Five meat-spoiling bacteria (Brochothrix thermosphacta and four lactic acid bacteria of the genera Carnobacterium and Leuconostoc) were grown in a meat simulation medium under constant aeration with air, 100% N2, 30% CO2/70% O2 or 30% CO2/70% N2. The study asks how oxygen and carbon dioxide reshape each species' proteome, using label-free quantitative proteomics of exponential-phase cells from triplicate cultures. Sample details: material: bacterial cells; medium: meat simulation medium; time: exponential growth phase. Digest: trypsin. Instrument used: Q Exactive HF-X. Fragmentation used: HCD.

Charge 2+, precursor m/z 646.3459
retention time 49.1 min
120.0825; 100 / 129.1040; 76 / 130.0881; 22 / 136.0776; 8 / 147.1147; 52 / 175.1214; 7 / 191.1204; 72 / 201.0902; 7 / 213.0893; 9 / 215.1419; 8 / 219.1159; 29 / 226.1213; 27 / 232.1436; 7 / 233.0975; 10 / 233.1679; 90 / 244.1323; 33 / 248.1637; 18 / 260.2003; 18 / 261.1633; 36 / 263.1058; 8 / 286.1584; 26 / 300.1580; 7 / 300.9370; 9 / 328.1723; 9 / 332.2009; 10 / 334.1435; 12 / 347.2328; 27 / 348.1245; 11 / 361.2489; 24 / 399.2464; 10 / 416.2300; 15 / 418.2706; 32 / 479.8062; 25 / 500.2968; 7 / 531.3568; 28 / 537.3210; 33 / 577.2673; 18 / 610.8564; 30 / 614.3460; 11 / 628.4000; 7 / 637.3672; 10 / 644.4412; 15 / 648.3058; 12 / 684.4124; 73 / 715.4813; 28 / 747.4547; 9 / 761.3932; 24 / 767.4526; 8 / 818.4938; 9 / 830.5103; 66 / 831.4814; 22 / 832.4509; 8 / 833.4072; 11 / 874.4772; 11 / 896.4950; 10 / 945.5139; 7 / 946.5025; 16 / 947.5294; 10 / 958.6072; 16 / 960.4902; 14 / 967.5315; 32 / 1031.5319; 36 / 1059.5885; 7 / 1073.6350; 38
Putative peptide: FIAEM(+15.99)PELLGR
Conf.: 0.99
Chemical formula: C58H94N14O17S
Mass error: +10.1 ppm
Explained intensity: 31%
Backbone bonds with an ion: 6 of 10
Residues whose order the peaks leave open: F1-I2, P6-L9
Interpreted peaks:
imm F 120.0825
a2 233.1679
y6 684.4124
b2 261.1633
y9 1031.5319
y9-CH4SO 967.5315
y7++ 416.2300
y8 960.4902
internal AEM(+15.99) 348.1245
prec-CH4SO++ 614.3460
y8-CH4SO 896.4950
b3 332.2009
y7-CH4SO 767.4526
y2 232.1436
y1 175.1214
Likely also present: AFDKDAIIASLK [z=2] - y1 147.1147, b2 219.1159, y2 260.2003, b3 334.1435, y3 347.2328, y4 418.2706, y5 531.3568, b5 577.2673, y6 644.4412, b6 648.3058, y7 715.4813, b7 761.3932, y8 830.5103, b8 874.4772, b9 945.5139, y9 958.6072, y10 1073.6350